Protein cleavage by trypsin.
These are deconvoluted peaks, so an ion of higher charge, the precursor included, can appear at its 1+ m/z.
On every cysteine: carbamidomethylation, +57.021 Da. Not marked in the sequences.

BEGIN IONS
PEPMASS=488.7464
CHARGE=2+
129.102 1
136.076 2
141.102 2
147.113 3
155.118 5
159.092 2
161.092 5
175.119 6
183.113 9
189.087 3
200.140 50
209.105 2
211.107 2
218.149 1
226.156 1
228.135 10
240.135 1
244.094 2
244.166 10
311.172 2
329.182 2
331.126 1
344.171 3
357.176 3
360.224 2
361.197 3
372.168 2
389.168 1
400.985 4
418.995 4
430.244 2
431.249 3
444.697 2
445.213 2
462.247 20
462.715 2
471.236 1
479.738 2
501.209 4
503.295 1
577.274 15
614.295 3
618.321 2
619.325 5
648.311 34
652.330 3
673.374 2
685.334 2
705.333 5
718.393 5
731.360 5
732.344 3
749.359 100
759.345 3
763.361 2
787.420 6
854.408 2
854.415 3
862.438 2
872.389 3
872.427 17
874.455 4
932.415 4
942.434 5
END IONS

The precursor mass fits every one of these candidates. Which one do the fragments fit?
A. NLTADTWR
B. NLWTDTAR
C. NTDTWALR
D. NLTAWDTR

A (NLTADTWR).

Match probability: 99%
Interpreted peaks: 159.092 (imm W), 175.119 (y1), 200.140 (a2), 211.107 (b2-NH3), 228.135 (b2), 311.172 (b3-H2O), 329.182 (b3), 344.171 (y2-NH3), 361.197 (y2), 389.168 (internal TADT), 462.247 (y3), 479.738 (p-H2O++), 577.274 (y4), 648.311 (y5), 749.359 (y6), 862.438 (y7)